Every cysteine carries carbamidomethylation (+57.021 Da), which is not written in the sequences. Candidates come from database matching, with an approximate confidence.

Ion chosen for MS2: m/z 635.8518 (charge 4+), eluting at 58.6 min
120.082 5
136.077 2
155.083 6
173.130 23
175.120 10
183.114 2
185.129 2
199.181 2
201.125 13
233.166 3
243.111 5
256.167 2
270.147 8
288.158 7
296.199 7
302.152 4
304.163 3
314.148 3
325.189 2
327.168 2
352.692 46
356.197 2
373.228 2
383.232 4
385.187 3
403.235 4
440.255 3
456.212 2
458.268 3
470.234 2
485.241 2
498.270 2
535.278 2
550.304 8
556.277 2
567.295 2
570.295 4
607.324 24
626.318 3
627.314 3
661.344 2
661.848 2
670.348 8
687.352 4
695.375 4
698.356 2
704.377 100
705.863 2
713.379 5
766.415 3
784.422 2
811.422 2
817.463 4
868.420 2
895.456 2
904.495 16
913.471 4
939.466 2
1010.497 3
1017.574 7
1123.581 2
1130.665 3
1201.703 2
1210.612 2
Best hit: SLSLGPSAAEINQAALLSIPGFVER (almost certain, 99%)
PTMs: none; Formula: C113H186N30O36; Precursor mass error: +5.3 ppm; Bonds covered: 16 of 24
Peak annotations: y6 704.38 | y6 2+ 352.69 | y5 607.32 | a2 173.13 | y8 904.50 | b2 201.13 | y1 175.12 | y4 550.30 | b3-H2O 270.15 | b3 288.16 | y9 1017.57 | int. GP 155.08 | int. NQ 243.11 | immonium F 120.08 | b4-H2O 383.23 | y7 817.46 | y3 403.24 | b8-H2O 695.38 | b10 913.47 | int. PGF 302.15 | y6-NH3 687.35 | b5 458.27 | y10 1130.67 | b9-H2O 766.42 | b5-H2O 440.26 | int. NQAA 385.19 | y2 304.16 | int. NQA 314.15 | int. PSAA 327.17 | int. AL 185.13 | b12-NH3 1123.58 | b2-H2O 183.11 | y11 1201.70 | int. EINQ 485.24 | int. AAL 256.17 | int. INQ 356.20 | b9 784.42 | b10-H2O 895.46 | int. PSAAE 456.21

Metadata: The biological source of the sample is Homo sapiens. The digestion used trypsin. MS2 fragmentation method: HCD.